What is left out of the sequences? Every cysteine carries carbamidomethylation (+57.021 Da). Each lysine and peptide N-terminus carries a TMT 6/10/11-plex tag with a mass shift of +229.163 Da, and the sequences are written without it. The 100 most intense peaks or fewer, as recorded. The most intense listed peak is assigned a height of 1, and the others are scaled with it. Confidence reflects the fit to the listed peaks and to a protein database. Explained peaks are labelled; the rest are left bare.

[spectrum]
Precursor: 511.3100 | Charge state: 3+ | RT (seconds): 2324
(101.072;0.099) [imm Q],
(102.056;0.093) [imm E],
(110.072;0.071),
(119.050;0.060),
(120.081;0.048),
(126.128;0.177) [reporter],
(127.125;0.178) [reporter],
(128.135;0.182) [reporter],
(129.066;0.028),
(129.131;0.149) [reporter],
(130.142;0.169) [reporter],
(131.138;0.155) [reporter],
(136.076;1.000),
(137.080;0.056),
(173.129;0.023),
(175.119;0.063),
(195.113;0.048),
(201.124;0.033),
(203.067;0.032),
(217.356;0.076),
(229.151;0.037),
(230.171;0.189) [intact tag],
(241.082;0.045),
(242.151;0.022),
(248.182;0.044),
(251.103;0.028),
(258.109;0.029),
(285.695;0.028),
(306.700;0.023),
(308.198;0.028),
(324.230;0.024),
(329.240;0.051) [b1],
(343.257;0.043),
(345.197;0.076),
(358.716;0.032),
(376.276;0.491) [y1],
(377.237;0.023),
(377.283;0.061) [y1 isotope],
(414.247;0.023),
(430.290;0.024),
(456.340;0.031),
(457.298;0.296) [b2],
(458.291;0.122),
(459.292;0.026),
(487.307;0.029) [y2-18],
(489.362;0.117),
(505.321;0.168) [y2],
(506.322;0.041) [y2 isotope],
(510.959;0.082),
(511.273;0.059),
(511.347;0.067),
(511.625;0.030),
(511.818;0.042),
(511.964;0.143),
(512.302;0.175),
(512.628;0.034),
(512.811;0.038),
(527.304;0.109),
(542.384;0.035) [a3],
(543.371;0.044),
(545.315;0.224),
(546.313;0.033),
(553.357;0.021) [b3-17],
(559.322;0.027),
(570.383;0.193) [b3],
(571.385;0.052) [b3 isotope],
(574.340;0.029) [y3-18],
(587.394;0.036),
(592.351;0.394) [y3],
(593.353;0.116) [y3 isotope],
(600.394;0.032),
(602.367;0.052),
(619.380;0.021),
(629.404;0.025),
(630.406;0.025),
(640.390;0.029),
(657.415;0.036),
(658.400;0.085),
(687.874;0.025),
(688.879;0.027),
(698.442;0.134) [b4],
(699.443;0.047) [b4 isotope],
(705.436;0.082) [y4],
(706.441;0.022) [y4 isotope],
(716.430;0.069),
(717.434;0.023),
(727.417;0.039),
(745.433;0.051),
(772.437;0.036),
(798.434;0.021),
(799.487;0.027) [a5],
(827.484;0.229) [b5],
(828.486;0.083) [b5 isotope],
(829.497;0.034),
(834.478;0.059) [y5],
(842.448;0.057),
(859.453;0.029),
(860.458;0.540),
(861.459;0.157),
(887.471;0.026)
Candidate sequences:
  VQLQELSEK - 99%
Modified residues: only the fixed ones; Chemical formula: C62[13C]8H120N14[15N]2O21; Theoretical neutral mass: 1530.9023 Da; Precursor mass error: +3.8 ppm; Share of listed intensity explained: 45%; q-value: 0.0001; Precursor neutral mass: 1530.908 Da

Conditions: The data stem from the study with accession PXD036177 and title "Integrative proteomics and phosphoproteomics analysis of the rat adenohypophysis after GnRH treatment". Organism of origin: Rattus norvegicus. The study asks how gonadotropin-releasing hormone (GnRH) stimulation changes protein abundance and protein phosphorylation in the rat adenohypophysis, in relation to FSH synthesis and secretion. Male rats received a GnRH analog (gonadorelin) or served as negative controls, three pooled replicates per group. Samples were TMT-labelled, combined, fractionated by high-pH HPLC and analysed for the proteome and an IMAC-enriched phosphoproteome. The sample: material: adenohypophysis; multiplexed conditions: negative control and GnRH (gonadorelin) treated. The digestion used trypsin. Tandem mass spectra were obtained on Q Exactive HF by means of HCD fragmentation.